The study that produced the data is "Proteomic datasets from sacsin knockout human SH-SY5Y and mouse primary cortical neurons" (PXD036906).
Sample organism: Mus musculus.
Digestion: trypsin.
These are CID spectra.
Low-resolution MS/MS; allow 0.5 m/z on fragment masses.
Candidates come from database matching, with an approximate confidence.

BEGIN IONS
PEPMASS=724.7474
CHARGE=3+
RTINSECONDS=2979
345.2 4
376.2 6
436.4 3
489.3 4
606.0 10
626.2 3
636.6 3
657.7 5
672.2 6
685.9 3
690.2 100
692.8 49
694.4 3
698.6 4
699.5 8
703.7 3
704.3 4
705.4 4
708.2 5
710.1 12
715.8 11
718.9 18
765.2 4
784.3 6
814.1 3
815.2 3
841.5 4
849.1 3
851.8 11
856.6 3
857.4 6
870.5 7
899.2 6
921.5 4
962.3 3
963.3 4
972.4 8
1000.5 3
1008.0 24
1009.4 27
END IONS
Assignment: [TMT6plex]-TEAIARPLEINETEK[TMT6plex] (almost certain)
PTMs: a TMT 6/10/11-plex tag on the N-terminus and a TMT 6/10/11-plex tag on K15
Monoisotopic mass: 2171.2203 Da
Error: +0.0 ppm
Matched intensity: 12%
Protein: Clusterin-associated protein 1 (Cluap1, Q8R3P7)
Organism: Mus musculus
Observed mass: 2171.220 Da
Fragment annotation:
376.2  y1
921.5  y14^2
899.2  b14^2
626.2  b4-H2O
606.0  b9^2 or y3
718.9  parent-H2O^3